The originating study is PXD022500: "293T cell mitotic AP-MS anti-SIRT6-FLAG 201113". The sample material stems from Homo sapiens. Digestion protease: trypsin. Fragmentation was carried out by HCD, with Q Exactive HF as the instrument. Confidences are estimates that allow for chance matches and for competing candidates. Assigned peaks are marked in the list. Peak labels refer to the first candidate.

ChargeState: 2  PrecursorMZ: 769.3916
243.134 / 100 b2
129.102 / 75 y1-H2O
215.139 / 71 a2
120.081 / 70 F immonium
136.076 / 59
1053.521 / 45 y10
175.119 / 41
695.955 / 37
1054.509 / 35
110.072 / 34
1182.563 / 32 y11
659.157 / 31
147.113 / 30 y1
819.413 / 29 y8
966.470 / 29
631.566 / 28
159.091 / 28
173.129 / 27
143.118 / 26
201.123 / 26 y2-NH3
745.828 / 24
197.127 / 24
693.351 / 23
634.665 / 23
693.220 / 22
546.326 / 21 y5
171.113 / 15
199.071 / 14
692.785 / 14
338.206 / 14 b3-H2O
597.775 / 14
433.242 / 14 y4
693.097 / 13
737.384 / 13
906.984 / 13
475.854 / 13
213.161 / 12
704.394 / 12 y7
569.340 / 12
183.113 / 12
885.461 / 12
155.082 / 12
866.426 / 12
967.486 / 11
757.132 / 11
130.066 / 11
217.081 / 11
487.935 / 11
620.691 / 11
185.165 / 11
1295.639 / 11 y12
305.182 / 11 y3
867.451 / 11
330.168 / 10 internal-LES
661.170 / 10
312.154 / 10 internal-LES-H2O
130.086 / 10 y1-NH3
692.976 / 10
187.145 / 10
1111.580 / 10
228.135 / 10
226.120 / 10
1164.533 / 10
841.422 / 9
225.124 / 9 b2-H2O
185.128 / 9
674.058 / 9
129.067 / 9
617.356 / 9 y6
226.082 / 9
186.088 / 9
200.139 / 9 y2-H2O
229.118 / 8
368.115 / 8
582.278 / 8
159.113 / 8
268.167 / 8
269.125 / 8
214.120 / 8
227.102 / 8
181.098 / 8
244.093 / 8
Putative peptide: ELLESFDSALQSAK
Certainty: high
PTMs: none
Calculated monoisotopic mass: 1536.7672 Da
Precursor mass error: +1.0 ppm
Explained intensity: 39%
Cleavages seen: 10 of 13
Observed mass: 1536.769 Da